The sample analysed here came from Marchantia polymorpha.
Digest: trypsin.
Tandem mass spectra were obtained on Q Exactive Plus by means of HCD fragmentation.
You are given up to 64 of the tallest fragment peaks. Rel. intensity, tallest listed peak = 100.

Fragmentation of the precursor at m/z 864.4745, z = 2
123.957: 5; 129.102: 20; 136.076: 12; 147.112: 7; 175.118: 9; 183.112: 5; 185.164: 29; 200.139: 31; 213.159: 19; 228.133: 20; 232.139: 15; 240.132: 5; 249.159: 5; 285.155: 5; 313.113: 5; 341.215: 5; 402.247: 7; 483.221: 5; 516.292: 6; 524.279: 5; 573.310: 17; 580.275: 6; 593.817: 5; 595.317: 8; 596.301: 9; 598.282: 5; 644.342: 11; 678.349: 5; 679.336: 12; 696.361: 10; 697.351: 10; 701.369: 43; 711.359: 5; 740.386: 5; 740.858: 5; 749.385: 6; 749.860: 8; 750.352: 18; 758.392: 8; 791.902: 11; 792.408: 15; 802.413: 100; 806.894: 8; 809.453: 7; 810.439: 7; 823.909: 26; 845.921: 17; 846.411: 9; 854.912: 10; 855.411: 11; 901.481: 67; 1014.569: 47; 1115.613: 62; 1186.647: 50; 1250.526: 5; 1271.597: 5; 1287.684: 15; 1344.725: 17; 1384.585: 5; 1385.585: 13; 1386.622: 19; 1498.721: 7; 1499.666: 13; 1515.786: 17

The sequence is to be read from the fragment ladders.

The precursor m/z of 864.4745 at charge 2+ translates to a neutral mass of 1726.934 Da.

y ladder (C-terminus first), start = water + proton (19.018):
y1 175.118: +156.100 = R
y2 232.139: +57.021 = G
y4 402.247: +170.108 = possibly A + V, or G + L/I
y5 516.292: +114.045 = N
y6 573.310: +57.018 = G
y7 644.342: +71.032 = A
y8 701.369: +57.027 = G
y9 802.413: +101.044 = T
y10 901.481: +99.068 = V
y11 1014.569: +113.088 = L/I
y12 1115.613: +101.044 = T
y13 1186.647: +71.034 = A
y14 1287.684: +101.037 = T
y15 1344.725: +57.041 = G
y17 1515.786: +171.061 = possibly G + N
MH+ - last y ion: 212.16 = possibly L/I + V

Partial sequence: {212.16}{171.061}GTATLVTGAGN{170.108}GR. L = Leu or Ile.

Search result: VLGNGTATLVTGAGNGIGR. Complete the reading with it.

- VL: calculated 212.152, observed 212.16
- GN: calculated 171.064, observed 171.061
- GI: calculated 170.106, observed 170.108
The peptide's calculated mass is 1726.933 Da.

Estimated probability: 99%
Matched peaks: 175.118 is y1; 232.139 is y2; 402.247 is y4; 516.292 is y5; 573.310 is y6; 644.342 is y7; 701.369 is y8; 802.413 is y9; 901.481 is y10; 1014.569 is y11; 1115.613 is y12; 1186.647 is y13; 1287.684 is y14; 1344.725 is y15; 1515.786 is y17; 758.392 is y17^2; 213.159 is b2; 749.385 is y17-H2O^2; 524.279 is b6-H2O; 595.317 is b7-H2O; 596.301 is b7-NH3; 696.361 is b8-H2O; 697.351 is b8-NH3; 809.453 is b9-H2O; 810.439 is b9-NH3; 185.164 is a2; 228.133 is internal GIG; 285.155 is internal LGN